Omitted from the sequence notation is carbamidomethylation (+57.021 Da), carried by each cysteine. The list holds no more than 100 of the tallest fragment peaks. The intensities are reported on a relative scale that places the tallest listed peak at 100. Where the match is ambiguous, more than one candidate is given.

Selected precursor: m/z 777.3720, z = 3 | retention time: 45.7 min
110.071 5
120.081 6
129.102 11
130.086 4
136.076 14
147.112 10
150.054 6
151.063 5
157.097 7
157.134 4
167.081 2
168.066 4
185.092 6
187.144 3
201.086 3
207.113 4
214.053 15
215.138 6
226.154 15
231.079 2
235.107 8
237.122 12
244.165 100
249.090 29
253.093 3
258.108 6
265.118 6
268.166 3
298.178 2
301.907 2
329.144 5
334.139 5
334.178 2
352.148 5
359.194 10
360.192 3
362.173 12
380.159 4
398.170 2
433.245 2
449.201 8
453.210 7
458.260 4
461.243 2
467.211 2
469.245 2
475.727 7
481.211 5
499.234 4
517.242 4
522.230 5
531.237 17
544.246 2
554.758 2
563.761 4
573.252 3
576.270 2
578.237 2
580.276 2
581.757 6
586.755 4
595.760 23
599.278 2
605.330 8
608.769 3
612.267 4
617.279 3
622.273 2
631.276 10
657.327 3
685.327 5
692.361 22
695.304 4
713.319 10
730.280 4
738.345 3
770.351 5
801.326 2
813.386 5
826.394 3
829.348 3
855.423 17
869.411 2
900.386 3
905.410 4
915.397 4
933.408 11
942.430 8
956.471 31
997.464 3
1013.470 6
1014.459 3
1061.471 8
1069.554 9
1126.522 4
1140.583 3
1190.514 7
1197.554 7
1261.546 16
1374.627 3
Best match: TM(ox)LVDHGYQEAITYSFVDPK
Confidence: 99%
Calculated mass: 2329.0936 Da | Explained intensity: 78% | Precursor neutral mass: 2329.094 Da | Order not fixed by the main ion series: T1-M2
Peak assignments: 147.112 y1 | 244.165 y2 | 359.194 y3 | 458.260 y4 | 605.330 y5 | 692.361 y6 | 855.423 y7 | 956.471 y8 | 1069.554 y9 | 1140.583 y10 | 249.090 b2 | 362.173 b3 | 461.243 b4 | 576.270 b5 | 713.319 b6 | 770.351 b7 | 933.408 b8 | 467.211 b8^2+ | 1061.471 b9 | 531.237 b9^2+ | 1190.514 b10 | 595.760 b10^2+ | 1261.546 b11 | 631.276 b11^2+ | 1374.627 b12 | 738.345 b13^2+ | 129.102 y1-18 | 130.086 y1-17 | 226.154 y2-18 | 869.411 y15-17^2+ | 185.092 b2-64 | 231.079 b2-18 | 298.178 b3-64 | 915.397 b8-18 | 522.230 b9-18^2+ | 1126.522 b10-64 | 586.755 b10-18^2+ | 1197.554 b11-64 | 622.273 b11-18^2+ | 334.178 a3 | 433.245 a4 | 685.327 a6 | 187.144 int. IT-28 | 201.086 int. EA | 207.113 int. SF-28 | 215.138 int. IT | 235.107 int. SF | 237.122 int. TY-28 | 253.093 int. DH | 258.108 int. QE | 265.118 int. TY | 329.144 int. QEA | 334.139 int. TYS-18 | 352.148 int. TYS | 360.192 int. M(ox)LV | 380.159 int. YSF-18 | 398.170 int. YSF | 449.201 int. SFVD | 110.071 immonium H | 120.081 immonium F | 136.076 immonium Y

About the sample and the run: Digest: trypsin. Setup: Q Exactive, HCD.